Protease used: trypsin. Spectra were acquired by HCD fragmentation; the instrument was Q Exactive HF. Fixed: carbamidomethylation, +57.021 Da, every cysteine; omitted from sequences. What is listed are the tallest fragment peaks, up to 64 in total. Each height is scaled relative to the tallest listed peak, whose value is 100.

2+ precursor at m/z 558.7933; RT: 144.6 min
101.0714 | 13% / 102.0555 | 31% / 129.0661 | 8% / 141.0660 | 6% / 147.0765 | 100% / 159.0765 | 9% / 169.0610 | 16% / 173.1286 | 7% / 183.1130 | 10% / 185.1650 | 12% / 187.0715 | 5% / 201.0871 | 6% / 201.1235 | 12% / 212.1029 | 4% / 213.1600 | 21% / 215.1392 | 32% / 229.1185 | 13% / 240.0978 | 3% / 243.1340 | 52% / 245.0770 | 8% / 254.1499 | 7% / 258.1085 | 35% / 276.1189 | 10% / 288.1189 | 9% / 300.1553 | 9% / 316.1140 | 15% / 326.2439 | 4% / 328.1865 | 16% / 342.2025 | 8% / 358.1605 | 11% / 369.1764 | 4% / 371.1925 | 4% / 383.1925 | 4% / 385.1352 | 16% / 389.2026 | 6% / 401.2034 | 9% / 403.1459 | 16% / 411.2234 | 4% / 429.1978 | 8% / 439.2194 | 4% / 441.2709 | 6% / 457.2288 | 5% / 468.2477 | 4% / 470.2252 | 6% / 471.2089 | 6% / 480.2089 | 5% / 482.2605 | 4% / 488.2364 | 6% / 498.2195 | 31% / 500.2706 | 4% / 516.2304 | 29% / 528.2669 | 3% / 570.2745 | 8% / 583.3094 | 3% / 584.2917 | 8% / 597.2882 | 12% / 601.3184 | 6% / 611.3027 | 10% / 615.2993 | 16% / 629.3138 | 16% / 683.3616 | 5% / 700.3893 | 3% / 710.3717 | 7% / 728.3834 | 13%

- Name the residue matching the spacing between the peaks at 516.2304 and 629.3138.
  Here the gap is 113.0834, a match for leucine or isoleucine (L/I) with its residue mass of 113.0841.

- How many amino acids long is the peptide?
  Number of residues: 11.

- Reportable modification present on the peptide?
  Nope.

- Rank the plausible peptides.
  LSAEDLVLEGA
Probability correct: 0.99

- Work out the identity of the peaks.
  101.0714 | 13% [unknown] / 102.0555 | 31% [Imm-E] / 129.0661 | 8% [y2-H2O] / 141.0660 | 6% [unknown] / 147.0765 | 100% [y2] / 159.0765 | 9% [unknown] / 169.0610 | 16% [unknown] / 173.1286 | 7% [a2] / 183.1130 | 10% [b2-H2O] / 185.1650 | 12% [unknown] / 187.0715 | 5% [unknown] / 201.0871 | 6% [unknown] / 201.1235 | 12% [b2] / 212.1029 | 4% [unknown] / 213.1600 | 21% [unknown] / 215.1392 | 32% [unknown] / 229.1185 | 13% [unknown] / 240.0978 | 3% [unknown] / 243.1340 | 52% [unknown] / 245.0770 | 8% [unknown] / 254.1499 | 7% [b3-H2O] / 258.1085 | 35% [y3-H2O] / 276.1189 | 10% [y3] / 288.1189 | 9% [SAE internal] / 300.1553 | 9% [LEG internal] / 316.1140 | 15% [AED internal] / 326.2439 | 4% [LVL internal] / 328.1865 | 16% [DLV internal] / 342.2025 | 8% [VLE internal] / 358.1605 | 11% [EDL internal] / 369.1764 | 4% [unknown] / 371.1925 | 4% [y4-H2O] / 383.1925 | 4% [b4-H2O] / 385.1352 | 16% [unknown] / 389.2026 | 6% [y4] / 401.2034 | 9% [b4] / 403.1459 | 16% [SAED internal] / 411.2234 | 4% [unknown] / 429.1978 | 8% [AEDL internal] / 439.2194 | 4% [unknown] / 441.2709 | 6% [DLVL internal] / 457.2288 | 5% [EDLV internal] / 468.2477 | 4% [unknown] / 470.2252 | 6% [unknown] / 471.2089 | 6% [unknown] / 480.2089 | 5% [unknown] / 482.2605 | 4% [unknown] / 488.2364 | 6% [a5] / 498.2195 | 31% [b5-H2O] / 500.2706 | 4% [unknown] / 516.2304 | 29% [b5] / 528.2669 | 3% [unknown] / 570.2745 | 8% [unknown] / 583.3094 | 3% [unknown] / 584.2917 | 8% [unknown] / 597.2882 | 12% [unknown] / 601.3184 | 6% [a6] / 611.3027 | 10% [b6-H2O] / 615.2993 | 16% [unknown] / 629.3138 | 16% [b6] / 683.3616 | 5% [unknown] / 700.3893 | 3% [a7] / 710.3717 | 7% [b7-H2O] / 728.3834 | 13% [b7]

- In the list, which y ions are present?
  y2, y3 and y4.

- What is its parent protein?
  Laminin subunit gamma-1 (LAMC1, P11047), residues 590 to 600.

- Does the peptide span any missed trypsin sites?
  Zero missed sites.

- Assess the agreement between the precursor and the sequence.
  Against the calculated m/z of 558.7928, the error is +0.9 ppm.